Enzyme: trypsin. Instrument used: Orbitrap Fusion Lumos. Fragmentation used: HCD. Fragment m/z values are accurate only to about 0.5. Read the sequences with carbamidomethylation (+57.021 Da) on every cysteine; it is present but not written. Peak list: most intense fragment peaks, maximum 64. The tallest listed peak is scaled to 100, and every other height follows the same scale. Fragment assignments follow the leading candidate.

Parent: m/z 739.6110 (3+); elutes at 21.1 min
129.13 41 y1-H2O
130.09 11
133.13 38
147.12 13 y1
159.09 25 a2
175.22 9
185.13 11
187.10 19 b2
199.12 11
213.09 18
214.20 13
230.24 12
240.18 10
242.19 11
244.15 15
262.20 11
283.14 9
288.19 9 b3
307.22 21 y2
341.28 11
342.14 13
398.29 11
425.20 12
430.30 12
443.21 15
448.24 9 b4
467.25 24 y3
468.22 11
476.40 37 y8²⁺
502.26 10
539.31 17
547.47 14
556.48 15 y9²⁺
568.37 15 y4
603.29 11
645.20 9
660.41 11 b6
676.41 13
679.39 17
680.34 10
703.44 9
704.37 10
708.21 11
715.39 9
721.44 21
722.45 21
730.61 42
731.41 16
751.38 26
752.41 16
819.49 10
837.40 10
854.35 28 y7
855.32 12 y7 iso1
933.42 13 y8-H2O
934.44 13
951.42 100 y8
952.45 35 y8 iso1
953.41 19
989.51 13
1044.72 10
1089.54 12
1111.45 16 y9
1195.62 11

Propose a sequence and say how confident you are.
* SVTCPDETSECPDGNTCCK, 0.99

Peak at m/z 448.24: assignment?
It is b4 at m/z 448.24: the first 4 residues (SVTC), charge 1+.

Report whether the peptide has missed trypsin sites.
Zero.